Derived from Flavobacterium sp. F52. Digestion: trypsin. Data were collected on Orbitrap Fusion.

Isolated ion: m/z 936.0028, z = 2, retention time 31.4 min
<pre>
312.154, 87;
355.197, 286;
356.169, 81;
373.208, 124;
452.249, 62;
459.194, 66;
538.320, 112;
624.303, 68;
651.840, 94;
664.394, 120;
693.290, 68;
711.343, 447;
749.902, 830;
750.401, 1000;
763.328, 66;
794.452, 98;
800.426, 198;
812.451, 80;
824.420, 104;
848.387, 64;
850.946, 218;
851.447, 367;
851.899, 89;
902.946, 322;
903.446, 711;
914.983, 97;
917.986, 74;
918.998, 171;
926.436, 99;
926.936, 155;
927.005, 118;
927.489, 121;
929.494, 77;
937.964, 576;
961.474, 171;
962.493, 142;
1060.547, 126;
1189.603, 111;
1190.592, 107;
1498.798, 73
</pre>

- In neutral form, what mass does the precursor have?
  Applying (m/z − 1.00728) × 2 yields 1869.991 Da.

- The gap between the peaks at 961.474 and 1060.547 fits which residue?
  The distance between the peaks is 99.073, which fits the residue mass of valine (V), 99.068.

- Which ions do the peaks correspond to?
  - 750.401: y13++ M+1
- 749.902: y13++
- 711.343: y6
- 851.447: y15++ M+1
- 355.197: b4-H2O
- 850.946: y15++
- 800.426: y14++
- 961.474: y8
- 1060.547: y9
- 373.208: b4
- 927.489: parent-NH3++
- 664.394: b7-H2O
- 927.005: parent-H2O++
- 538.320: PVIEV internal
- 1189.603: y10
- 824.420: y7
- 651.840: y11++
- 1498.798: y13
- 624.303: y5
- 452.249: b5-H2O

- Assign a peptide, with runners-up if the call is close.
  - AVTTPVIEVHISNTYAR (confidence 99%)

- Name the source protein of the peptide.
  3-dehydroquinate dehydratase (aroQ, A0A1G5JFZ9, Flavobacterium anhuiense), residues 88 to 104.

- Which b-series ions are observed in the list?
  b4.